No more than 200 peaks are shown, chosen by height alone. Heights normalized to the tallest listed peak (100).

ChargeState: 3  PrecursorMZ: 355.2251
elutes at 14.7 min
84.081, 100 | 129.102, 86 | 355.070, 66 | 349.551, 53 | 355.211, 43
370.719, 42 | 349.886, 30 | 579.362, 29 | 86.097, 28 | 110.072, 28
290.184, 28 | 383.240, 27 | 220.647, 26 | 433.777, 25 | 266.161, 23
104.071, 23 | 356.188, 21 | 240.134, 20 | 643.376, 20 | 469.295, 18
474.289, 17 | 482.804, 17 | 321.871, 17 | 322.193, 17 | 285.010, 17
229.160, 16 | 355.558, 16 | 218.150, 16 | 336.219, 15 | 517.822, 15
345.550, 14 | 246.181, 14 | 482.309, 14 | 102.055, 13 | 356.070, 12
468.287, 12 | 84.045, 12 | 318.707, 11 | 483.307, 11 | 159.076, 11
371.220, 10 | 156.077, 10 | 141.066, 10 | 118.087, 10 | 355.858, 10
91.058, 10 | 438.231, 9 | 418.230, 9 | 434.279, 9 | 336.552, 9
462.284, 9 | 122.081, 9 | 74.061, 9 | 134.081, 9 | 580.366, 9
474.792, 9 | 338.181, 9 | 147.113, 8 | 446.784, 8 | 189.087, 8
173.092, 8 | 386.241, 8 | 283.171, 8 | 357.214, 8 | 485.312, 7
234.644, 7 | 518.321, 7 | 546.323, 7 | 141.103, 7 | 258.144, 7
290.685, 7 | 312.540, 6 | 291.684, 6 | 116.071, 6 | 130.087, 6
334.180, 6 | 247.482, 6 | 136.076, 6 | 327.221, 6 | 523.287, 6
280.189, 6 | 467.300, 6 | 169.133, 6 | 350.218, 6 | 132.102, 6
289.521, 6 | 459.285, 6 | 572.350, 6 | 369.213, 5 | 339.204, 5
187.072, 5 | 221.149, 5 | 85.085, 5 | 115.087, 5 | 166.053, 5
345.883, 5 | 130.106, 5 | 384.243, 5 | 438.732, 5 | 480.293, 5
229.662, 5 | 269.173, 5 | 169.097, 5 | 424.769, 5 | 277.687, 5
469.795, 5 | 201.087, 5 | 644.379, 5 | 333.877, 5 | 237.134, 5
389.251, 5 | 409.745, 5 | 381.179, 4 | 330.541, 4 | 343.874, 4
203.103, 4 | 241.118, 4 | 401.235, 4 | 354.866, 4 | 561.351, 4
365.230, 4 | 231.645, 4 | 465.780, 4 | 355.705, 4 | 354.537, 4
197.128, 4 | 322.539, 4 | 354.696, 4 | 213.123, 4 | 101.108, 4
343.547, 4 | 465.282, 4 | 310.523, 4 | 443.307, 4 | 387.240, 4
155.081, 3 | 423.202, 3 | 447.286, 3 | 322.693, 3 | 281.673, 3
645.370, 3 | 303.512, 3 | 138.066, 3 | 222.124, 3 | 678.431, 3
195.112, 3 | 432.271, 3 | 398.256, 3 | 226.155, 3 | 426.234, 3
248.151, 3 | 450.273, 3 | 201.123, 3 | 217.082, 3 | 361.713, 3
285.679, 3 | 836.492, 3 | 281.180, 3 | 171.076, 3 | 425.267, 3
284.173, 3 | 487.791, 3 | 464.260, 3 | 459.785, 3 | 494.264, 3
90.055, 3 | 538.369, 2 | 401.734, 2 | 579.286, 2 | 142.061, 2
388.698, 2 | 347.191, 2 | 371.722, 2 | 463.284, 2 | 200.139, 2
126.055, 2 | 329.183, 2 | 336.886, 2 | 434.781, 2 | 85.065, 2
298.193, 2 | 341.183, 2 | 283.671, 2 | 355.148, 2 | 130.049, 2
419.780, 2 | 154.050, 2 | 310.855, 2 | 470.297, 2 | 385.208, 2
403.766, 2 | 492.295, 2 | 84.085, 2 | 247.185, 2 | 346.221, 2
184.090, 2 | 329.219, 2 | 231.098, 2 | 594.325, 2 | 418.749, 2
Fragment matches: y_1 = 118.087, y_2 = 246.181, y_3 = 383.240, y_4 = 482.309, y_5 = 579.362, y_5(2+) = 290.184, y_6 = 678.431, y_7(2+) = 403.766, y_8(2+) = 468.287, b_2 = 258.144, b_3 = 386.241, b_4 = 485.312, b_5(2+) = 291.684, b_7(2+) = 409.745, y_3-18 = 365.230, y_4-17 = 465.282, y_5-17(2+) = 281.673, y_8-18(2+) = 459.285, b_2-18 = 240.134, b_2-17 = 241.118, b_3-17 = 369.213, b_4-18 = 467.300, b_4-17(2+) = 234.644, b_5-17(2+) = 283.171, b_7-17(2+) = 401.235, a_1 = 101.108, parent-17(3+) = 349.551, EKV-18 internal = 339.204, EKV internal = 357.214, PVHK internal = 462.284, E-18 immonium = 84.045, K-17 immonium = 84.081, E immonium = 102.055, H immonium = 110.072, K-17 immonium M+1 = 85.085, y_2 M+1 = 247.185, b_5-17(2+) M+1 = 283.671, y_5(2+) M+1 = 290.685, parent-17(3+) M+1 = 349.886, parent-17(3+) M+2 = 350.218, y_3 M+1 = 384.243, b_7-17(2+) M+1 = 401.734, y_8-18(2+) M+1 = 459.785, PVHK internal M+1 = 463.284, y_5 M+1 = 580.366
Candidate: KEKVPVHKV [almost certain, 99%]
Mods: none; Elemental formula: C49H86N14O12; Share of listed intensity explained: 31%; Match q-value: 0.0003; From protein: Peroxisomal carnitine O-octanoyltransferase (CROT, Q9UKG9); Location: 141-149; Protein's organism: Homo sapiens; Neutral mass: 1062.653 Da

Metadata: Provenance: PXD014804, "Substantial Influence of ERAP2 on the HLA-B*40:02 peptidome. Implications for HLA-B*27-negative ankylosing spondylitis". Material from Homo sapiens was analysed. Sample conditions: strain: HMy2.C1R transfected with HLA-B*40:02; material: B lymphoblastoid cells; extract: HLA class I-bound peptides (W6/32 immunoaffinity, acid elution). Sample preparation did not include digestion with a protease. For these measurements the instrument was Q Exactive and fragmentation was done by HCD.